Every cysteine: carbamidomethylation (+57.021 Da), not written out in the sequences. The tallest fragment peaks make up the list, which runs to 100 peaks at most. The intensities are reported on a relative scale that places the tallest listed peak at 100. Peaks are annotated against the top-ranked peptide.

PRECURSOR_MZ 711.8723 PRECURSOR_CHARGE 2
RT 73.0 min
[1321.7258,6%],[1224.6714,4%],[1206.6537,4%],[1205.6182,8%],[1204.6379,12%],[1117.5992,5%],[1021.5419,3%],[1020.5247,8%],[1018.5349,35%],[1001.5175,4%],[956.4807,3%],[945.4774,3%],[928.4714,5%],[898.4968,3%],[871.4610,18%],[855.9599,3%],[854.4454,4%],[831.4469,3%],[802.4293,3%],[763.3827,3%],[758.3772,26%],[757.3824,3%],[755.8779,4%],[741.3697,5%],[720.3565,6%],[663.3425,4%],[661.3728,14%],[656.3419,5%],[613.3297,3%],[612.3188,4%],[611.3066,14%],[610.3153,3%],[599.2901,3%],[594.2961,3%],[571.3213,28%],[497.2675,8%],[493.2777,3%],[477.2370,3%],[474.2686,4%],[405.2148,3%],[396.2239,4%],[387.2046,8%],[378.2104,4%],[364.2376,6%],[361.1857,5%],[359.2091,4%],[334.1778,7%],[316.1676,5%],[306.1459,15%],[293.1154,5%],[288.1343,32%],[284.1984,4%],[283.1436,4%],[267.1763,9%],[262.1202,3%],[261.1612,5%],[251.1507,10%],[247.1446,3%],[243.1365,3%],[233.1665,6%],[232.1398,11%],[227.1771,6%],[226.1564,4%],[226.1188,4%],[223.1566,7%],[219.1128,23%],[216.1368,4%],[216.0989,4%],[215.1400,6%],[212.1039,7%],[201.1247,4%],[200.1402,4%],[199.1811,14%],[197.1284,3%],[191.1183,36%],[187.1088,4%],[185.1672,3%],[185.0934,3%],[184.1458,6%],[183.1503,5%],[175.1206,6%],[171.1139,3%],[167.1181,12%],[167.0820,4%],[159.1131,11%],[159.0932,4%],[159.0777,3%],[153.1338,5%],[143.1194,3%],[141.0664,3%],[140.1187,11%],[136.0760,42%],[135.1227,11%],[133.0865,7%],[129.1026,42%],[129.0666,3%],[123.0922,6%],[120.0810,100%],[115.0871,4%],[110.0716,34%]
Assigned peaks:
immonium F 120.0810
y_1-H2O 135.1227
y_1 153.1338
int. SV-CO 159.1131
int. SV 187.1088
a_2 191.1183
int. NT 216.0989
b_2 219.1128
int. FL-CO 233.1665
int. VF 247.1446
int. FL 261.1612
int. FN 262.1202
y_2 267.1763
b_3-H2O 288.1343
b_3 306.1459
int. FSV-H2O 316.1676
int. FSV 334.1778
y_3-H2O 378.2104
b_4-H2O 387.2046
y_3 396.2239
b_4 405.2148
y_4 497.2675
y_10-NH3++ 594.2961
y_5 611.3066
y_6 758.3772
y_7-NH3 854.4454
y_7 871.4610
y_8-NH3 1001.5175
y_8 1018.5349
y_9 1117.5992
y_10 1204.6379
Rank 1: AFSVFLFNTENK[Label:13C(6)]
Confidence in the match: confident, 99%
PTMs: a heavy SILAC label on K12 | Elemental formula: C61[13C]6H97N15O19 | Calculated mass: 1421.7286 Da | Precursor error: +1.0 ppm | Intensity explained: 48% | Backbone bonds with an ion: 10 of 11 | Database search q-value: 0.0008 | Species: Mus musculus | Residues whose order the peaks leave open: A1-F2

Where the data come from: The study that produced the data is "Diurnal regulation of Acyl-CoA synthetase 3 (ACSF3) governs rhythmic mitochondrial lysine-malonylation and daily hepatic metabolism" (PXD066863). The analysed material came from Mus musculus. Conditions of this sample: material: liver; genotype: Acsf3 knockdown (sh-Acsf3); time: 21 hour; extract: anti-malonyl-lysine antibody enrichment; spike-in: heavy SILAC liver reference mix. Protease: trypsin. Spectra were acquired by HCD fragmentation; the instrument was Orbitrap Exploris 480.